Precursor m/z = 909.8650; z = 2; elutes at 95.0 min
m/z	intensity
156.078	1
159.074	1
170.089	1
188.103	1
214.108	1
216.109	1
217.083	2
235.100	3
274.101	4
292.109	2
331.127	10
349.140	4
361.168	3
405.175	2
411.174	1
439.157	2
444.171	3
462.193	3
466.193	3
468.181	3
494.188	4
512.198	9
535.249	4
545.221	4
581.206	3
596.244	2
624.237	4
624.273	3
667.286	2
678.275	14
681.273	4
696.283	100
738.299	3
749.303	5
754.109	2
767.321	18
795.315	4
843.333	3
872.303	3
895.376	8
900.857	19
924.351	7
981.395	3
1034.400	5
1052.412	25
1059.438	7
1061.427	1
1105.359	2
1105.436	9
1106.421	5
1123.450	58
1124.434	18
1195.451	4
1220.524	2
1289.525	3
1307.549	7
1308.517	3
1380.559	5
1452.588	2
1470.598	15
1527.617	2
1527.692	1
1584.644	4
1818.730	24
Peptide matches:
#1 M(ox)YQGGAGGGEGAAPSYGGTD | 99%
PTMs: oxidation on M1; Monoisotopic mass: 1817.7163 Da; Precursor mass error: -0.4 ppm; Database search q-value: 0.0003; Measured neutral mass: 1817.715 Da; Termini: one end was not made by the enzyme; Residues the ladder does not order: M1-Q3, G4-A6, G11-A12, T19-D20
Marked peaks:
156.078	1	unknown
159.074	1	unknown
170.089	1	unknown
188.103	1	unknown
214.108	1	unknown
216.109	1	unknown
217.083	2	y2-H2O+
235.100	3	unknown
274.101	4	y3-H2O+
292.109	2	y3+
331.127	10	y4-H2O+
349.140	4	y4+
361.168	3	unknown
405.175	2	internal PSYG
411.174	1	a3+
439.157	2	b3+
444.171	3	unknown
462.193	3	unknown
466.193	3	unknown
468.181	3	unknown
494.188	4	y5-H2O+
512.198	9	y5+
535.249	4	unknown
545.221	4	unknown
581.206	3	unknown
596.244	2	unknown
624.237	4	b6+
624.273	3	unknown
667.286	2	unknown
678.275	14	y7-H2O+
681.273	4	b7+
696.283	100	y7+
738.299	3	b8+
749.303	5	y8-H2O+
754.109	2	unknown
767.321	18	y8+
795.315	4	b9+
843.333	3	unknown
872.303	3	unknown
895.376	8	y10+
900.857	19	p-H2O++
924.351	7	b10+
981.395	3	unknown
1034.400	5	b12-H2O+
1052.412	25	b12+
1059.438	7	unknown
1061.427	1	unknown
1105.359	2	unknown
1105.436	9	b13-H2O+
1106.421	5	b13-NH3+
1123.450	58	b13+
1124.434	18	unknown
1195.451	4	unknown
1220.524	2	b14+
1289.525	3	b15-H2O+
1307.549	7	b15+
1308.517	3	unknown
1380.559	5	y17+
1452.588	2	b16-H2O+
1470.598	15	b16+
1527.617	2	b17+
1527.692	1	unknown
1584.644	4	b18+
1818.730	24	p+

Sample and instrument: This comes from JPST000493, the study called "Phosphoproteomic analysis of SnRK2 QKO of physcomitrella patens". Sample details: organism: Physcomitrella patens. Cleavage enzyme: trypsin. Acquisition was done on TripleTOF 5600.